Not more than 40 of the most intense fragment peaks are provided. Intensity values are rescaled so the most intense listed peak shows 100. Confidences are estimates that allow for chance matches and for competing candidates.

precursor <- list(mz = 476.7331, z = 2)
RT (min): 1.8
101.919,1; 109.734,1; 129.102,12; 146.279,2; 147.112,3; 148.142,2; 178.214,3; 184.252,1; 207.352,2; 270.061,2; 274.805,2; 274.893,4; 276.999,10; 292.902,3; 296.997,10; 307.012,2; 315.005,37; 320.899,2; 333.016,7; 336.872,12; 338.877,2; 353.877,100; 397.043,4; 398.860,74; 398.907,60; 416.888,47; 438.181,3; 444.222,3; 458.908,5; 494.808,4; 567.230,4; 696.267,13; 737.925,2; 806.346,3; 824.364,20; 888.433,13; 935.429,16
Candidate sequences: {"KKEEC(+57.02)MK": "90%"}
Formula: C38H69N11O13S2
Error: -0.1 ppm
Intensity explained: 12%
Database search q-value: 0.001
Precursor neutral mass: 951.452 Da
Order not shown by the fragments: C5-M6
Fragment annotation: 129.102 is y1-H2O; 147.112 is y1; 438.181 is y3; 567.230 is y4; 696.267 is y5; 806.346 is b6; 824.364 is y6

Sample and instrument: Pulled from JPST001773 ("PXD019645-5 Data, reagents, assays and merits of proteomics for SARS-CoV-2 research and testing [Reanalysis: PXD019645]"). The proteins were cleaved with trypsin. Instrument: Orbitrap Fusion Lumos.